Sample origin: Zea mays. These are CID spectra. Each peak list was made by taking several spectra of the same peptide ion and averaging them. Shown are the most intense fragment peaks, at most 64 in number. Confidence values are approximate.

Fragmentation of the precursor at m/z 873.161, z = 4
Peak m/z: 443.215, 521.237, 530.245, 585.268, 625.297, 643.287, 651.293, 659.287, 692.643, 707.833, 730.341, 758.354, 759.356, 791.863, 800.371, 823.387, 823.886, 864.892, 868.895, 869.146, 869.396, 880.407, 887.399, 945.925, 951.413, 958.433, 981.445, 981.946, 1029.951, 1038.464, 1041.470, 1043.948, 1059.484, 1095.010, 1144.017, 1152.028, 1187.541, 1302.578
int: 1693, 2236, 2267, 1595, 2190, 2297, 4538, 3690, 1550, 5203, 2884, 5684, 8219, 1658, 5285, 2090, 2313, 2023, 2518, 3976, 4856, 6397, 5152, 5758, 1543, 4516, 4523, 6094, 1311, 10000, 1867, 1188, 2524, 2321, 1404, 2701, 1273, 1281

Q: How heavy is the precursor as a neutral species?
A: 3488.615 Da, obtained as 4 × (m/z − 1.00728).

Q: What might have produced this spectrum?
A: LSGGQSEVEATQNLNAMNQGPNPWHVSFSYAR
How sure: 0.99

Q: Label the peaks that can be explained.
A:
* 443.215 = b5+
* 530.245 = b6+
* 625.297 = y10++
* 659.287 = b7+
* 692.643 = y18+++
* 730.341 = y6+
* 758.354 = b8+
* 759.356 = y13++
* 823.387 = y14++
* 823.886 = y14++ isotope
* 868.895 = prec-NH3++++
* 869.146 = prec-NH3++++ isotope
* 869.396 = b9-H2O+
* 880.407 = y15++
* 887.399 = b9+
* 945.925 = y16++
* 958.433 = b10+
* 981.445 = y17++
* 981.946 = y17++ isotope
* 1029.951 = y18-NH3++
* 1038.464 = y18++
* 1041.470 = b11-H2O+
* 1059.484 = b11+
* 1095.010 = y19++
* 1152.028 = y20++
* 1187.541 = b12+